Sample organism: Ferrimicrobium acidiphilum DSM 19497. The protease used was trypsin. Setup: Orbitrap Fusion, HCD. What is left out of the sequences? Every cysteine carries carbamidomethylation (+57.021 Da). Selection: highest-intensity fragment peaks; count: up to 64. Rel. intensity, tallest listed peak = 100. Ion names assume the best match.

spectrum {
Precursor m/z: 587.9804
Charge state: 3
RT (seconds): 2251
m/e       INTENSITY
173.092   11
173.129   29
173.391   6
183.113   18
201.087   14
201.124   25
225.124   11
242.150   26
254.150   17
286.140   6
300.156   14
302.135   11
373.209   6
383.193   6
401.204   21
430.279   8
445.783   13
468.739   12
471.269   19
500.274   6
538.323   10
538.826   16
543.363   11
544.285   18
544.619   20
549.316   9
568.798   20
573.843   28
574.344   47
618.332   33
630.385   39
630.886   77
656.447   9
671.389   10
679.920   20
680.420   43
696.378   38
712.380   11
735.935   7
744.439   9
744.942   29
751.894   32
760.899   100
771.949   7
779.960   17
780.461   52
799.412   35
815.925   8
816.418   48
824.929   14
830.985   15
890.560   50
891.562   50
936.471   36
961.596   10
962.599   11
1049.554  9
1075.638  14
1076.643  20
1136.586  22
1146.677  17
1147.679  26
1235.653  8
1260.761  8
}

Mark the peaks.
{"225.124": "b2-NH3", "242.150": "b2", "286.140": "internal-EGV", "468.739": "y8 2+", "549.316": "y5", "568.798": "y10 2+", "618.332": "y11 2+", "696.378": "y13 2+", "712.380": "y6", "751.894": "y14-H2O 2+", "760.899": "y14 2+", "799.412": "y7", "815.925": "y15-H2O 2+", "816.418": "y15-NH3 2+", "824.929": "y15 2+", "936.471": "y8", "1049.554": "y9", "1136.586": "y10", "1235.653": "y11"}

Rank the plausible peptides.
IQEGVVSLHSYGGIFR [confident, 99%]
Likely interfering peptide: VTAEVIANAPHLIVVGR (3+), giving b2 201.124, b4 401.204, y4 430.279, b5 500.274, y5 543.363, y6 656.447, y8 890.560, y9 961.596, y10 1075.638, y11 1146.677